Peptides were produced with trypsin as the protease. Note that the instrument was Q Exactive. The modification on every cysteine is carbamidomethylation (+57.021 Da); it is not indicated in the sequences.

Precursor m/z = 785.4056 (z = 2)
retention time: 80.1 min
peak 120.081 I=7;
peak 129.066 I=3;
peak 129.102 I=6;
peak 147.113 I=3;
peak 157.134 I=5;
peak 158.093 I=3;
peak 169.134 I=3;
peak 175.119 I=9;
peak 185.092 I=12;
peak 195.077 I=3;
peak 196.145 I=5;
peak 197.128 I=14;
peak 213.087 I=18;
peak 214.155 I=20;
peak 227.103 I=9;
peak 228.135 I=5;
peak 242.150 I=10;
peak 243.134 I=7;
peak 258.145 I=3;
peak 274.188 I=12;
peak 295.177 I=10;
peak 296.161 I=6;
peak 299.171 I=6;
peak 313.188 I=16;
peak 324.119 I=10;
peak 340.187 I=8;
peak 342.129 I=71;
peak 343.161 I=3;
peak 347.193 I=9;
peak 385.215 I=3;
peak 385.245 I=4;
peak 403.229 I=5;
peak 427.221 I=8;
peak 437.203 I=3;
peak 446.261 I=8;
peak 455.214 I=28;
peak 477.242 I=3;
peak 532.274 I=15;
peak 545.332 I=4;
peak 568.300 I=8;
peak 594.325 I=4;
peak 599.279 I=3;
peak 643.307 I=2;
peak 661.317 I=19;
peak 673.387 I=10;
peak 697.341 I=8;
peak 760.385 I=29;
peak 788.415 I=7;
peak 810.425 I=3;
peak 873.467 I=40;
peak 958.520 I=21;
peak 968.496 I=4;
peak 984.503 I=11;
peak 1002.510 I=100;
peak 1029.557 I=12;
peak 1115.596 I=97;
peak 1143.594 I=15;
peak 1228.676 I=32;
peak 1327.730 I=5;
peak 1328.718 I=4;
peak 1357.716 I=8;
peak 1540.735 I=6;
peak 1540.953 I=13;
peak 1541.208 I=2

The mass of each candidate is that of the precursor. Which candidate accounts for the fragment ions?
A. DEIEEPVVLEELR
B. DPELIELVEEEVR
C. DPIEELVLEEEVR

B - DPELIELVEEEVR. Matched b and y ions stand at 1 for A, 17 for B and 11 for C.

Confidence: confident
Identified fragments: y1 175.119, y2 274.188, y3 403.229, y4 532.274, y5 661.317, y6 760.385, y7 873.467, y8 1002.510, y9 1115.596, y10 1228.676, y11 1357.716, b2 213.087, b3 342.129, b4 455.214, b5 568.300, b6 697.341, b7 810.425, y1-NH3 158.093, y5-H2O 643.307, y8-H2O 984.503, b2-H2O 195.077, b3-H2O 324.119, b4-H2O 437.203, a2 185.092, a4 427.221, PE internal 227.103, EL internal 243.134, PEL internal 340.187